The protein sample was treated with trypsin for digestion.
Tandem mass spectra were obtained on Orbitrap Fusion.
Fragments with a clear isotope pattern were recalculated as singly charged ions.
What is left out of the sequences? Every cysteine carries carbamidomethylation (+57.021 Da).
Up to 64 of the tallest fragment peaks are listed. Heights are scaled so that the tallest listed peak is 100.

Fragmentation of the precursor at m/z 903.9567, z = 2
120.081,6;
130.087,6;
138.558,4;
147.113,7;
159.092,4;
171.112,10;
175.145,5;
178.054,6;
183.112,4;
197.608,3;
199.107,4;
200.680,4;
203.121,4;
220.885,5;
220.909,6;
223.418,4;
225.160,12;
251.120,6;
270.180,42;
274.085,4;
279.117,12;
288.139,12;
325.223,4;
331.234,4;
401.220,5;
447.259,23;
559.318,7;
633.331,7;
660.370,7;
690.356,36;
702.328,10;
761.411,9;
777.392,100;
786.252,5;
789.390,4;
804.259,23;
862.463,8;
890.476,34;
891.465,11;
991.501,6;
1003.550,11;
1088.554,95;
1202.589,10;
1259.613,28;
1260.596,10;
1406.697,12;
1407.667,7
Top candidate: IGVMFGNPETTTGGNALK
P(correct): 0.99
Lower-ranked matches: nothing close
Mods: none; Share of listed intensity explained: 47%; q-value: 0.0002; Neutral mass: 1805.899 Da; Order not fixed by the main ion series: I1-G2, G13-N15, A16-L17
Fragment annotation:
1088.554: y11
270.180: b3
1259.613: y13
288.139: internal-GVM
1406.697: y14
279.117: internal-MF
702.328: b7-NH3
1202.589: y12
171.112: b2
761.411: y8
862.463: y9
559.318: y6
660.370: y7
147.113: y1
991.501: y10
130.087: y1-NH3
251.120: internal-MF-CO
120.081: immonium F
401.220: b4
331.234: y3